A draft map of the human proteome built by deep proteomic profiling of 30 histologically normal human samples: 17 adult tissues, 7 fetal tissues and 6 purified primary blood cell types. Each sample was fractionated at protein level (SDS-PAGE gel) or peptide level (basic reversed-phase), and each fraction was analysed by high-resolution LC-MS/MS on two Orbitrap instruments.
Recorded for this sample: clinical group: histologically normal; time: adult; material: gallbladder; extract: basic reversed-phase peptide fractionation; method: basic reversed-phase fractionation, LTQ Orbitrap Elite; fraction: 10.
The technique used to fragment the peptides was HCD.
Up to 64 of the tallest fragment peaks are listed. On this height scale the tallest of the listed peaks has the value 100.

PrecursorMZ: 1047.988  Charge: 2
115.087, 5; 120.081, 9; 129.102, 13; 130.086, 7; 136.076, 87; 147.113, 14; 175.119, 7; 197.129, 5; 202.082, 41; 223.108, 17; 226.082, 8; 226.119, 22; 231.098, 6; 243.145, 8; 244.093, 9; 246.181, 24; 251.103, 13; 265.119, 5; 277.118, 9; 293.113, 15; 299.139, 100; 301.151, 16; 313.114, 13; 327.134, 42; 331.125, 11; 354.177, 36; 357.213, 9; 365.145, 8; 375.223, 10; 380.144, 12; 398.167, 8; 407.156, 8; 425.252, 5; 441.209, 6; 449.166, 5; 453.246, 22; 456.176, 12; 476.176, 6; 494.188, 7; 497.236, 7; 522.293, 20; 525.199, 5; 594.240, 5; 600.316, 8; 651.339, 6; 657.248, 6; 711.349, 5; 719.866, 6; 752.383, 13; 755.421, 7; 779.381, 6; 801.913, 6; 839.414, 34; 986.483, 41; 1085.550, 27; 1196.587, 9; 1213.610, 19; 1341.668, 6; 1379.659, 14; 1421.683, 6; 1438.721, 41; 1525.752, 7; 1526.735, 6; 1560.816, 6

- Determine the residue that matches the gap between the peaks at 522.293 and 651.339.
  The residue mass of glutamate (E) is 129.043, which matches the gap of 129.046.

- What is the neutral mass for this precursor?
  Neutral mass = 2 × (m/z − 1.00728) = 2093.961 Da.

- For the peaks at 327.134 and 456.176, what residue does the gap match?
  With a residue mass of 129.043, glutamate (E) matches the gap of 129.042.

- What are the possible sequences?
  YYENSPQQVFSTEFEVK
Certainty: 99%

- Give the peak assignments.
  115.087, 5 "unassigned"; 120.081, 9 "immonium F"; 129.102, 13 "y1-H2O"; 130.086, 7 "y1-NH3"; 136.076, 87 "immonium Y"; 147.113, 14 "y1"; 175.119, 7 "unassigned"; 197.129, 5 "unassigned"; 202.082, 41 "int NS"; 223.108, 17 "unassigned"; 226.082, 8 "int EN-H2O"; 226.119, 22 "int PQ"; 231.098, 6 "int TE"; 243.145, 8 "unassigned"; 244.093, 9 "int EN"; 246.181, 24 "y2"; 251.103, 13 "unassigned"; 265.119, 5 "int YE-CO"; 277.118, 9 "int EF"; 293.113, 15 "int YE"; 299.139, 100 "a2"; 301.151, 16 "unassigned"; 313.114, 13 "int ENS-H2O"; 327.134, 42 "b2"; 331.125, 11 "int ENS"; 354.177, 36 "int PQQ"; 357.213, 9 "y3-H2O"; 365.145, 8 "unassigned"; 375.223, 10 "y3"; 380.144, 12 "unassigned"; 398.167, 8 "unassigned"; 407.156, 8 "int YEN"; 425.252, 5 "unassigned"; 441.209, 6 "int SPQQ"; 449.166, 5 "unassigned"; 453.246, 22 "int PQQV"; 456.176, 12 "b3"; 476.176, 6 "unassigned"; 494.188, 7 "int YENS"; 497.236, 7 "unassigned"; 522.293, 20 "y4"; 525.199, 5 "unassigned"; 594.240, 5 "unassigned"; 600.316, 8 "int PQQVF"; 651.339, 6 "y5"; 657.248, 6 "b5"; 711.349, 5 "y12-NH3^2"; 719.866, 6 "y12^2"; 752.383, 13 "y6"; 755.421, 7 "unassigned"; 779.381, 6 "unassigned"; 801.913, 6 "unassigned"; 839.414, 34 "y7"; 986.483, 41 "y8"; 1085.550, 27 "y9"; 1196.587, 9 "y10-NH3"; 1213.610, 19 "y10"; 1341.668, 6 "y11"; 1379.659, 14 "unassigned"; 1421.683, 6 "y12-NH3"; 1438.721, 41 "y12"; 1525.752, 7 "y13"; 1526.735, 6 "unassigned"; 1560.816, 6 "unassigned"

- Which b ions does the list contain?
  b2, b3 and b5.

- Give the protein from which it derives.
  Complement C3 (C3, P01024), residues 209 to 225.